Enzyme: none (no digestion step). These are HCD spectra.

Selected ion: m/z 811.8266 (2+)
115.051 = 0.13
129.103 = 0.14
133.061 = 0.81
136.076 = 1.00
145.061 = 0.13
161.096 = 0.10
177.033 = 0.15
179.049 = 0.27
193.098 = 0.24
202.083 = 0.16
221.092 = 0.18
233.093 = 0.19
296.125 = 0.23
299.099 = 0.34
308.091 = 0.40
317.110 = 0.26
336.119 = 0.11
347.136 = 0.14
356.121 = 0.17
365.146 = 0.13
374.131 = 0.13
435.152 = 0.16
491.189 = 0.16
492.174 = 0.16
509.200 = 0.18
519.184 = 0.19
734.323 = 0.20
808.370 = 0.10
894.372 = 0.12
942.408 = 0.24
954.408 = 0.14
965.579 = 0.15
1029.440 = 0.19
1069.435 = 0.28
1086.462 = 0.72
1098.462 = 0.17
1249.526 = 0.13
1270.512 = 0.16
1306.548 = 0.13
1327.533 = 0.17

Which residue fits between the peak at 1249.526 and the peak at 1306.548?
The observed gap, 57.022, agrees with the residue mass of glycine (G), 57.021.

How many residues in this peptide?
It contains 17 residues.

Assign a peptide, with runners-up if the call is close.
GGSDGYGSGRGFGDGYN
Probability correct: 0.99
Other candidates: -

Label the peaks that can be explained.
115.051 (b_2), 133.061 (y_1), 136.076 (imm. Y), 145.061 (int GS), 193.098 (int GY-CO), 202.083 (b_3), 221.092 (int GY), 296.125 (y_2), 299.099 (b_4-H2O), 317.110 (b_4), 336.119 (y_3-NH3), 356.121 (b_5-H2O), 365.146 (int GYGS), 374.131 (b_5), 519.184 (b_6-H2O), 894.372 (b_10), 942.408 (y_9), 1029.440 (y_10), 1069.435 (y_11-NH3), 1086.462 (y_11), 1098.462 (b_12), 1249.526 (y_12), 1270.512 (b_14), 1306.548 (y_13), 1327.533 (b_15)

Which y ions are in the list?
y1, y2, y9, y10, y11, y12 and y13.